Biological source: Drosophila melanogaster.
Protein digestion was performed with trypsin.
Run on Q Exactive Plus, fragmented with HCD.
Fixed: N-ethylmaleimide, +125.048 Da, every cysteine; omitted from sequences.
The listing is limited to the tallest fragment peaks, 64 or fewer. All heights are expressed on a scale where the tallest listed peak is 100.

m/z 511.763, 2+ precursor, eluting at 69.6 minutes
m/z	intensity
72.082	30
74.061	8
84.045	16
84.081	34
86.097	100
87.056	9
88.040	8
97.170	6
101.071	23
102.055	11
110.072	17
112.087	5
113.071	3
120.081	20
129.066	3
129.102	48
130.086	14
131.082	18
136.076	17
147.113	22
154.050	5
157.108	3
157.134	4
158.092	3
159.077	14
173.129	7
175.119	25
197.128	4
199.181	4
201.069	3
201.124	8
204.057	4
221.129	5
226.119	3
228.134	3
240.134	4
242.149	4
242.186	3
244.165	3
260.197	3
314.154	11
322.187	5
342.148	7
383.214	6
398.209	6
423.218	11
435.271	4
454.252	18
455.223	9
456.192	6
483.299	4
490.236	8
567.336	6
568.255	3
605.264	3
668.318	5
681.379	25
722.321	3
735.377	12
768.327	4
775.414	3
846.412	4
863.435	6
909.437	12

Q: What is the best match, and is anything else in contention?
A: ICNLAAHR, probability 99%

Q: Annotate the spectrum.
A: 175.12 (y1), 383.21 (y3), 454.25 (y4), 567.34 (y5), 681.38 (y6), 909.44 (y7), 455.22 (y7++), 342.15 (b2), 456.19 (b3), 157.11 (y1-H2O), 158.09 (y1-NH3), 314.15 (a2), 86.10 (immonium L/I), 87.06 (immonium N), 110.07 (immonium H), 112.09 (immonium R-NH3)

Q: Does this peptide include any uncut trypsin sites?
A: No missed sites.

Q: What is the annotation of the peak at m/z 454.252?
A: m/z 454.252 is labelled y4, which refers to the last 4 residues (AAHR), charge 1+.

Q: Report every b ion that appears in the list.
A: b2 and b3.